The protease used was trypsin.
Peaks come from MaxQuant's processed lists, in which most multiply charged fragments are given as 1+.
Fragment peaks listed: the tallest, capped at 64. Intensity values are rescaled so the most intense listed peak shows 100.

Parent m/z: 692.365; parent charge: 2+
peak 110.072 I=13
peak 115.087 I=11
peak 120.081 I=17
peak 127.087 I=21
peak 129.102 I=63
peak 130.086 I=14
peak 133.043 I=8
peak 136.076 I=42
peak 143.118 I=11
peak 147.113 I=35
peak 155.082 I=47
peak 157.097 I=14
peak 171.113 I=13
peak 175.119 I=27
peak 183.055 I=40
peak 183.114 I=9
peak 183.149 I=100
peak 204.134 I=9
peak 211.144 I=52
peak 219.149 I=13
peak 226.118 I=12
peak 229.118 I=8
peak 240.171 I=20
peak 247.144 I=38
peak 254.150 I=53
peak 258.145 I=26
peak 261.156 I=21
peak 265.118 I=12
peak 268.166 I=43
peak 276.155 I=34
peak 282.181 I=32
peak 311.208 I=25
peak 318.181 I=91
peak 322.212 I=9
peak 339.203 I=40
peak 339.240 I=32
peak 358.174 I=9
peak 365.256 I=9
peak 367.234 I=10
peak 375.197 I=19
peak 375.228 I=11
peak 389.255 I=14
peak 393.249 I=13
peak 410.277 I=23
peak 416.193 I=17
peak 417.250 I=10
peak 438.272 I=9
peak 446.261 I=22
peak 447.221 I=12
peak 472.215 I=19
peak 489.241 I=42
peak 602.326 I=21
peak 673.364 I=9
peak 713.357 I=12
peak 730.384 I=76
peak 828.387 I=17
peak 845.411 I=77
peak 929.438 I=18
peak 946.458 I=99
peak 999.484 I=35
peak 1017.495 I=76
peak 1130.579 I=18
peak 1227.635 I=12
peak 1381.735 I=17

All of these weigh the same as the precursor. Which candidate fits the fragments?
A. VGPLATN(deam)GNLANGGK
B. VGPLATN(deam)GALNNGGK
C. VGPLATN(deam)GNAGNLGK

Answer B: VGPLATN(deam)GALNNGGK. Matched b and y ions by option: 15 for A, 17 for B and 13 for C.

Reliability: 0.99
Marked peaks:
- y1, 147.113
- y2, 204.134
- y3, 261.156
- y4, 375.197
- y5, 489.241
- y6, 602.326
- y7, 673.364
- y8, 730.384
- y9, 845.411
- y10, 946.458
- y11, 1017.495
- y12, 1130.579
- y13, 1227.635
- b2, 157.097
- b3, 254.150
- b4, 367.234
- b5, 438.272
- y1-NH3, 130.086
- y4-NH3, 358.174
- y5-NH3, 472.215
- y8-NH3, 713.357
- y9-NH3, 828.387
- y10-NH3, 929.438
- y11-H2O, 999.484
- a2, 129.102
- a4, 339.240
- a5, 410.277
- GP-CO internal, 127.087
- GP internal, 155.082
- PL-CO internal, 183.149
- PL internal, 211.144
- GPL internal, 268.166
- PLA internal, 282.181
- GPLA internal, 339.203